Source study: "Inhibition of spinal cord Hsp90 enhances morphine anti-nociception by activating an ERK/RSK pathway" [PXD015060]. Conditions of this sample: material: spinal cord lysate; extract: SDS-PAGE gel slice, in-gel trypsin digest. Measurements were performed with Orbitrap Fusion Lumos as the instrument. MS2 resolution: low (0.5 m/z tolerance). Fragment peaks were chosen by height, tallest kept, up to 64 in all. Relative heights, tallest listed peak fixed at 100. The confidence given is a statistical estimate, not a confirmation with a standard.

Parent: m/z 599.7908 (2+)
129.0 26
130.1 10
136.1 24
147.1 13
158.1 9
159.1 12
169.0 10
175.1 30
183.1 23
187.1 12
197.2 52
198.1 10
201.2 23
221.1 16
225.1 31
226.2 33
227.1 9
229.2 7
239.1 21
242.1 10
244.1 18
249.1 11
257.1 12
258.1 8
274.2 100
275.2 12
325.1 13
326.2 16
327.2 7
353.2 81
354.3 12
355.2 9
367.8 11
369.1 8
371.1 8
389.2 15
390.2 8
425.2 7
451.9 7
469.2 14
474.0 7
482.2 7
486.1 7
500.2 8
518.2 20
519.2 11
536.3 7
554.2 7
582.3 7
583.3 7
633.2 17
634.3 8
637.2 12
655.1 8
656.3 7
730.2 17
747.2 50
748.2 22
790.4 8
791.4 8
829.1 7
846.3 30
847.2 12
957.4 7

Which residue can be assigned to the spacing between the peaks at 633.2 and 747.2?
The interval measures 114.0 and matches asparagine (N), residue mass 114.0.

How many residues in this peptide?
Length: 10 residues.

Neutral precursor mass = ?
The m/z less the proton mass (1.00728), all multiplied by 2, is 1197.567 Da.

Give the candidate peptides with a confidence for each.
(-nh3)-QIQVNDEDVR
ID confidence: confident

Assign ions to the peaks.
274.2	y2
353.2	b3
197.2	a2
747.2	y6
225.1	b2
175.1	y1
846.3	y7
748.2	y6 isotope
518.2	y4
633.2	y5
389.2	y3
325.1	a3
257.1	y2-NH3
354.3	b3 isotope
847.2	y7 isotope
158.1	y1-NH3
500.2	y4-H2O
634.3	y5 isotope
957.4	y8-NH3

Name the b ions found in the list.
b2 and b3.